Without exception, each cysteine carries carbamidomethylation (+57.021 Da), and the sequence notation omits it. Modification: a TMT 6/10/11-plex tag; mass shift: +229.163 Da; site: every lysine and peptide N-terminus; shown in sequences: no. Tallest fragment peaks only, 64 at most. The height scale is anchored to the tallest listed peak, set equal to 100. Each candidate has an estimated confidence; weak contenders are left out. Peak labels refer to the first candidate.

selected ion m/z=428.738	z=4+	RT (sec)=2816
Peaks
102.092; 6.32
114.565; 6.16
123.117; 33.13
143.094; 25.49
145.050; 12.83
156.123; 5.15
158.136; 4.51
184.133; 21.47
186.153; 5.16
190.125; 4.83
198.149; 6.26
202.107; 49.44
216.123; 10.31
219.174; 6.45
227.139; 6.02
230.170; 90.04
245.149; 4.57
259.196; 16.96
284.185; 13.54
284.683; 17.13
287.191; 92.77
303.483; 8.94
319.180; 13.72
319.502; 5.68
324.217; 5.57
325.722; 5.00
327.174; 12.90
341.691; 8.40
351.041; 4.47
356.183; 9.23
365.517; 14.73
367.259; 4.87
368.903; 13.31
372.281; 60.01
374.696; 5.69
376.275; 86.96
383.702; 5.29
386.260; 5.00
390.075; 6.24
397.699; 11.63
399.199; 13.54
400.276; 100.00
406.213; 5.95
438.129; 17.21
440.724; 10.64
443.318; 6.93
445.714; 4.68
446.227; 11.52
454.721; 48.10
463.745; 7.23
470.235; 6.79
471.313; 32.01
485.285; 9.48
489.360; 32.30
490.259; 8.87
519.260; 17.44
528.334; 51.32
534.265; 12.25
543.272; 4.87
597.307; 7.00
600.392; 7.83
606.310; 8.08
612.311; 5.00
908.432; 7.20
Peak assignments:
230.17: tag ion
259.20: a1
287.19: b1
372.28: a2
376.28: y1
400.28: b2
438.13: GVE[Cation:Ca]N internal
443.32: a3
471.31: b3
489.36: y2
528.33: b4
534.27: y7-H2O^2
543.27: y7^2
600.39: y3-H2O
612.31: y9-H2O^2
908.43: b7
Peptide: GLAGVENVSELK with a calcium ion in place of two protons (+37.947 Da) (unlocalised), fairly confident, 90%
Source protein: Glycogen phosphorylase, muscle form (Pygm, Q9WUB3); Protein positions: 18-29; Taxon: Mus musculus

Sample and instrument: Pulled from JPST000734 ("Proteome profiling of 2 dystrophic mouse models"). Taxonomy: Mus musculus. The peptides result from digestion with trypsin. Instrument: Q Exactive, HCD.